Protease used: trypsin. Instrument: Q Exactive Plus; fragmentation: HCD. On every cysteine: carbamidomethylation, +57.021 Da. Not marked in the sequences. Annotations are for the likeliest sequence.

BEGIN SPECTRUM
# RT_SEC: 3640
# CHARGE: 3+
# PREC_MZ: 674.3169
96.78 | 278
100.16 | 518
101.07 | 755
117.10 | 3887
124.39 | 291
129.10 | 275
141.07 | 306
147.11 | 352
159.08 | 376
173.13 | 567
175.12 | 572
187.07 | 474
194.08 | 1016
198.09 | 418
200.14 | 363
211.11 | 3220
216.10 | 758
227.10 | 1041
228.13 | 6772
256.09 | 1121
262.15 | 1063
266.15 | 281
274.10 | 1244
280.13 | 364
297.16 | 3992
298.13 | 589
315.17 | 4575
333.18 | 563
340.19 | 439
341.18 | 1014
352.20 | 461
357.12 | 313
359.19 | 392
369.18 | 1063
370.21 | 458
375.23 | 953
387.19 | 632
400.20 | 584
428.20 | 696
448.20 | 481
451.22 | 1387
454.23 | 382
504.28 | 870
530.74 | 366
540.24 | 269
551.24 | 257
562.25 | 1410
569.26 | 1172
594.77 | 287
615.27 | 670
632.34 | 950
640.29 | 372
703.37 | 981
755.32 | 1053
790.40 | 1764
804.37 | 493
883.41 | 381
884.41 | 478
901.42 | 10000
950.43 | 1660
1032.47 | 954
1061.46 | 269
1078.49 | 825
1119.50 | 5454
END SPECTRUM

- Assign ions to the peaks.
  175.12 y1, 262.15 y2, 375.23 y3, 504.28 y4, 632.34 y5, 703.37 y6, 790.40 y7, 950.43 y8, 1078.49 y9, 187.07 b2, 274.10 b3, 387.19 b4, 1061.46 y9-NH3, 530.74 y9-H2O++, 594.77 y10-H2O++, 256.09 b3-H2O, 369.18 b4-H2O, 640.29 b7-NH3, 159.08 a2, 359.19 a4, 101.07 Q immonium

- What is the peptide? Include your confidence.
  ADSIVGNTGQQCSAQEISR
Probability: 99%
Apparently also in the isolation window: VQSMPEINDADK, 2+, precursor 673.82. Ions: 147.11 y1, 228.13 b2, 315.17 b3, 333.18 y3, 448.20 y4, 562.25 y5, 901.42 y8, 1032.47 y9, 1119.50 y10